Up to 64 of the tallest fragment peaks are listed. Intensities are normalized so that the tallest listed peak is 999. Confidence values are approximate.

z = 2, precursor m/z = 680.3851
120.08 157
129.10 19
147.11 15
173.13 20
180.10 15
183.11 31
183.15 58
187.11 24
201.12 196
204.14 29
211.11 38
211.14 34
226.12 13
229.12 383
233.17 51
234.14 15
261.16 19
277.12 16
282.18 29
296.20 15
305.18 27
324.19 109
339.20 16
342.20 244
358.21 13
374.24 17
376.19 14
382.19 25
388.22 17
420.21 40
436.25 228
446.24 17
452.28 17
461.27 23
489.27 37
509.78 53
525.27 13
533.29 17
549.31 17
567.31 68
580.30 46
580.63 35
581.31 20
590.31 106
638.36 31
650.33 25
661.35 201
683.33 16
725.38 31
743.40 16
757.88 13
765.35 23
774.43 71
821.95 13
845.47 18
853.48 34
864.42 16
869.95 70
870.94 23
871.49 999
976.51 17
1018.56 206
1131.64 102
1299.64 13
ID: EVLFPIAGLDASK [90%]
PTMs: none | Precursor error: +8.1 ppm | Explained intensity: 84% | Protein match: DUF885 domain-containing protein (Celly_0996, F0RE63) | Organism: Cellulophaga lytica | Precursor neutral mass: 1358.756 Da | Order taken from the database: E1-V2
Peaks accounted for:
871.49 → y9
229.12 → b2
342.20 → b3
436.25 → y9++
1018.56 → y10
661.35 → y7
201.12 → a2
120.08 → imm(F)
324.19 → b3-H2O
590.31 → y6
1131.64 → y11
774.43 → y8
567.31 → PIAGLD internal
183.15 → PI-CO internal
509.78 → y10++
233.17 → LF-CO internal
420.21 → y4
211.11 → b2-H2O
489.27 → b4
853.48 → y9-H2O
211.14 → PI internal
282.18 → PIA internal
305.18 → y3
461.27 → a4
261.16 → LF internal
129.10 → y1-H2O
533.29 → y5
452.28 → PIAGL internal
339.20 → PIAG internal
147.11 → y1
234.14 → y2
358.21 → LFP internal

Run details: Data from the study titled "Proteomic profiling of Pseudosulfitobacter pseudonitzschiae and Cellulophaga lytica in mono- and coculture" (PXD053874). Species in the dataset: Cellulophaga lytica and Pseudosulfitobacter pseudonitzschiae. The sample: material: cells from agar colonies; medium: RMAR agar (1.2% agar). Digest: trypsin. Tandem mass spectra were obtained on Orbitrap Exploris 480 by means of HCD fragmentation.